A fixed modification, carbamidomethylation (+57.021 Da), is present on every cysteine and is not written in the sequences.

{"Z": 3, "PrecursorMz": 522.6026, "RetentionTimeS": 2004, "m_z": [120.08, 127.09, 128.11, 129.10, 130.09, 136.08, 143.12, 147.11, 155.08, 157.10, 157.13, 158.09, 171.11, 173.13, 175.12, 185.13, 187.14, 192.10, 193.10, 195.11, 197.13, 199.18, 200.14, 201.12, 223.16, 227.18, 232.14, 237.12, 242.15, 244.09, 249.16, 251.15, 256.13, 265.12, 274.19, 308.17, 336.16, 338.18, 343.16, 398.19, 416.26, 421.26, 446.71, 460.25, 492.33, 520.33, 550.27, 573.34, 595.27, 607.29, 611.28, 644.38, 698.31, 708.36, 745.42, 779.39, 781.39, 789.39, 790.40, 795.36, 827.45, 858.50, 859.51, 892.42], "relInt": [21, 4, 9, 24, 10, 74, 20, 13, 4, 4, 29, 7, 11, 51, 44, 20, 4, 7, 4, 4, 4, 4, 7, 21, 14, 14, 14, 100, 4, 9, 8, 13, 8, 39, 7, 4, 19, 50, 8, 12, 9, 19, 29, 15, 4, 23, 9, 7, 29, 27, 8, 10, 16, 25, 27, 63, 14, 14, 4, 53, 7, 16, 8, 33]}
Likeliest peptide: SLSSSVLPPSYASDR [90%]
Modified residues: none
Formula: C67H108N18O25
Monoisotopic mass: 1564.7733 Da
Mass error: +8.1 ppm
Share of listed intensity explained: 29%
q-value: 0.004
Protein match: RNA demethylase ALKBH5 (ALKBH5, Q6P6C2)
Protein's organism: Homo sapiens
Measured neutral mass: 1564.786 Da
Residues the ladder does not order: S1-L2, S3-L7, Y11-D14
Peak labels: 175.12 -> y1; 611.28 -> y5; 698.31 -> y6; 795.36 -> y7; 398.19 -> y7(2+); 892.42 -> y8; 446.71 -> y8(2+); 201.12 -> b2; 158.09 -> y1-17; 173.13 -> a2; 136.08 -> immonium Y

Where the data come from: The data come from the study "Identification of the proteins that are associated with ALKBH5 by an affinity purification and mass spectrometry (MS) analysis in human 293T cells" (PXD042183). The sample was obtained from Homo sapiens. Nuclear extracts of HA-ALKBH5 293T cells immunoprecipitated with anti-HA antibody and protein A/G beads, run briefly into SDS gel, single gel slice excised, digested, analysed on Q Exactive. The sample: strain: HEK293T; material: nuclear extract; genotype: overexpression of HA-tagged ALKBH5; treatment: anti-HA affinity purification (bait HA-ALKBH5); medium: DMEM with 10% fetal bovine serum; extract: anti-HA immunoprecipitate, in-gel. The enzyme used for digestion was trypsin. Which instrument and fragmentation? Q Exactive and HCD.